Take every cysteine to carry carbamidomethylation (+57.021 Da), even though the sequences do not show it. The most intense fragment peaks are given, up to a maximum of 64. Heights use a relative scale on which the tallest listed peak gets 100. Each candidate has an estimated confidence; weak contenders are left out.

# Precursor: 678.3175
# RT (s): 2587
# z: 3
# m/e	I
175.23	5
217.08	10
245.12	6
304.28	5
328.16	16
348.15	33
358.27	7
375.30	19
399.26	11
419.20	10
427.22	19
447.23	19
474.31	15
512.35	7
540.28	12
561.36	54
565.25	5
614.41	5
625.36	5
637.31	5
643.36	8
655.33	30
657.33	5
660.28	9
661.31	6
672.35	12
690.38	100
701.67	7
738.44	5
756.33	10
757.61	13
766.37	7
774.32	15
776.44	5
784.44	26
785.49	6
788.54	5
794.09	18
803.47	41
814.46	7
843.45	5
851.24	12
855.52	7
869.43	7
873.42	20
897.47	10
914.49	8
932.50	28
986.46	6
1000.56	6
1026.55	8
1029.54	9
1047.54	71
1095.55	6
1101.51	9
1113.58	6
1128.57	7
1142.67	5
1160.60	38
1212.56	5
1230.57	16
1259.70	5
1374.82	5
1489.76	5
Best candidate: TDMVPDDVLDEIESVAER - very high, 99%
Mods: none | Chemical formula: C84H137N21O35S | Calculated mass: 2031.9307 Da | Mass error: +0.0 ppm | Share of listed intensity explained: 66% | Bonds covered: 16 of 17 | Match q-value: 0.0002 | Neutral mass: 2031.931 Da | Order taken from the database: T1-D2
Peak assignments: [(175.23, "y1 +R"), (304.28, "y2 +E"), (375.30, "y3 +A"), (474.31, "y4 +V"), (561.36, "y5 +S"), (690.38, "y6 +E"), (803.47, "y7 +I"), (932.50, "y8 +E"), (1047.54, "y9 +D"), (1160.60, "y10 +L"), (1259.70, "y11 +V"), (1374.82, "y12 +D"), (1489.76, "y13 +D"), (794.09, "y14++ +P"), (843.45, "y15++ +V"), (217.08, "b2 +TD"), (348.15, "b3 +M"), (447.23, "b4 +V"), (774.32, "b7 +PDD"), (873.42, "b8 +V"), (986.46, "b9 +L"), (1101.51, "b10 +D"), (1230.57, "b11 +E"), (358.27, "y3-NH3"), (914.49, "y8-H2O"), (1029.54, "y9-H2O"), (1142.67, "y10-H2O"), (756.33, "b7-H2O"), (1212.56, "b11-H2O"), (419.20, "a4")]

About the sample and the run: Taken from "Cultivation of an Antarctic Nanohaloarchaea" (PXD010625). The study cultivates the Antarctic nanohaloarchaeon Candidatus Nanohaloarchaeum antarcticus and shows it depends on the haloarchaeal host Halorubrum lacusprofundi. Proteomics of an enrichment co-culture rich in the nanohaloarchaeon assessed its metabolic pathways and the very large SPEARE protein. Protein from one culture was separated by gel electrophoresis into molecular-weight slices, and each slice was analysed. Sample details: run type: fraction series; organism: Candidatus Nanohaloarchaeum antarcticus with Halorubrum lacusprofundi (enrichment co-culture); material: cells (whole cell protein extract); extract: SDS-PAGE gel slice, in-gel trypsin digest; fraction: gel slice below 52 kDa. The peptides come from proteins digested with trypsin. Acquired on Orbitrap Fusion Lumos. Expect fragment mass errors of up to 0.5 m/z.